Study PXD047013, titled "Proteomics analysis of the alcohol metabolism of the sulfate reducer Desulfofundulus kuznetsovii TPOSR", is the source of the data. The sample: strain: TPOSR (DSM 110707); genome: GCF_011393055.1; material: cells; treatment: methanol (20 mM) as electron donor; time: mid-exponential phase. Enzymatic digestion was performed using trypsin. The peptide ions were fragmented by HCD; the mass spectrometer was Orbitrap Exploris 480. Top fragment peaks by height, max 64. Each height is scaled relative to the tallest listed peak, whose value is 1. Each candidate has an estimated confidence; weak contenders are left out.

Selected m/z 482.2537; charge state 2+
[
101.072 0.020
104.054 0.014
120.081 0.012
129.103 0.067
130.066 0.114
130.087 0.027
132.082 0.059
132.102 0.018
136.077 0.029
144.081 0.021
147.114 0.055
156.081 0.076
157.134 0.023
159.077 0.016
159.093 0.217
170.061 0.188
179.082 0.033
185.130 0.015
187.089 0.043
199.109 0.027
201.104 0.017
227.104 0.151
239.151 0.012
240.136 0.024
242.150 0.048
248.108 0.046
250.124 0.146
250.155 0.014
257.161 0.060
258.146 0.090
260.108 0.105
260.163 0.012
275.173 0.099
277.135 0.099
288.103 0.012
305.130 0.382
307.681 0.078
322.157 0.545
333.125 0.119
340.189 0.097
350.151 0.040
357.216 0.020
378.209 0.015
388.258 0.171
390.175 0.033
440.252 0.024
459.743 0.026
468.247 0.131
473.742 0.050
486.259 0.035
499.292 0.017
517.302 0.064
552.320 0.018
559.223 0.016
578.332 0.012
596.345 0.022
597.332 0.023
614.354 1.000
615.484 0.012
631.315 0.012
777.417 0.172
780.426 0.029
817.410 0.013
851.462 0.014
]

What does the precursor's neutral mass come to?
Take the m/z, subtract 1.00728, multiply what remains by 2, and you get 962.493 Da.

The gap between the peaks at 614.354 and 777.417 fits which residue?
Gap 163.063: tyrosine (Y), residue mass 163.063.

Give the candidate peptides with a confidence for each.
- WYPEIQK, probability 99%

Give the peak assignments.
101.072 (imm Q), 129.103 (y1-H2O), 130.087 (y1-NH3), 136.077 (imm Y), 147.114 (y1), 159.093 (imm W), 199.109 (int. PE-CO), 227.104 (int. PE), 242.150 (int. IQ), 257.161 (y2-H2O), 258.146 (y2-NH3), 275.173 (y2), 307.681 (y5++), 322.157 (a2), 340.189 (int. PEI), 350.151 (b2), 388.258 (y3), 468.247 (int. PEIQ), 473.742 (parent-NH3++), 499.292 (y4-H2O), 517.302 (y4), 596.345 (y5-H2O), 597.332 (y5-NH3), 614.354 (y5), 777.417 (y6)

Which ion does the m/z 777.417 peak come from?
What appears at m/z 777.417 is y6, namely the last 6 residues (YPEIQK), charge 1+.

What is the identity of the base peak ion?
The peak at m/z 614.354 comes from y5, that is, the last 5 residues (PEIQK), charge 1+.